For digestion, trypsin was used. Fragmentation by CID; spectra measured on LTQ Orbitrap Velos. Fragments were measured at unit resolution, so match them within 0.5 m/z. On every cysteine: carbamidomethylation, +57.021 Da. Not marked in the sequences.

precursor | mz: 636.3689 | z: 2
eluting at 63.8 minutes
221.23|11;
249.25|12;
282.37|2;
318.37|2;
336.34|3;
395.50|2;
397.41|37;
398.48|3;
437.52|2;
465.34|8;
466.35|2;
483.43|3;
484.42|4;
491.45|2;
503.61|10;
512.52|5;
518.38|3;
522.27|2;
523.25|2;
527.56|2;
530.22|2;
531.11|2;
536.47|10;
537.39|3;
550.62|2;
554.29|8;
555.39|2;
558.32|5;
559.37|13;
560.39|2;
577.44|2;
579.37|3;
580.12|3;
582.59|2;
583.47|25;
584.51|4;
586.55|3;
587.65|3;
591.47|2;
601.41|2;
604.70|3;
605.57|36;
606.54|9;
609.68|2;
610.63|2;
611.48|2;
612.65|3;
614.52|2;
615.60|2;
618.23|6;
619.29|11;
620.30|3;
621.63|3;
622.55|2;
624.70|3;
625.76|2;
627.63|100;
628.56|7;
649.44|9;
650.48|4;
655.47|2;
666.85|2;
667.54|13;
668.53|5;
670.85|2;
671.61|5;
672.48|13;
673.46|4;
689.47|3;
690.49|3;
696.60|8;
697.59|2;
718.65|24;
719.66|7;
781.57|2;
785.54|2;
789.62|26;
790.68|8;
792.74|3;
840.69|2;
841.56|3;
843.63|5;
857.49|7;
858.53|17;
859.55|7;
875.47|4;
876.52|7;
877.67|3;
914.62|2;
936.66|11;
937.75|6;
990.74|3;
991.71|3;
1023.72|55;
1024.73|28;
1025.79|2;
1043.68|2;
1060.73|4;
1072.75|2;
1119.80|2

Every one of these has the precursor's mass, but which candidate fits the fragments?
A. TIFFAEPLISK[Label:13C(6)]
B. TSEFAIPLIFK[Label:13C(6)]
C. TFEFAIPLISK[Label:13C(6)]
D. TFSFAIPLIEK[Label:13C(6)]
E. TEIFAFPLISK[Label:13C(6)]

D - TFSFAIPLIEK[Label:13C(6)].

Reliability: firm
Assignments:
| m/z | ion |
|---|---|
| 221.23 | a2 |
| 249.25 | b2 |
| 282.37 | y2 |
| 336.34 | b3 |
| 465.34 | b4-H2O |
| 466.35 | b4-H2O+i |
| 483.43 | b4 |
| 503.61 | y9-H2O²⁺ |
| 536.47 | b5-H2O |
| 537.39 | b5-H2O+i |
| 554.29 | b5 |
| 555.39 | b5+i |
| 605.57 | y5 |
| 606.54 | y5+i |
| 627.63 | p-H2O²⁺ |
| 649.44 | b6-H2O |
| 650.48 | b6-H2O+i |
| 667.54 | b6 |
| 668.53 | b6+i |
| 718.65 | y6 |
| 719.66 | y6+i |
| 789.62 | y7 |
| 790.68 | y7+i |
| 936.66 | y8 |
| 937.75 | y8+i |
| 990.74 | b9 |
| 991.71 | b9+i |
| 1023.72 | y9 |
| 1024.73 | y9+i |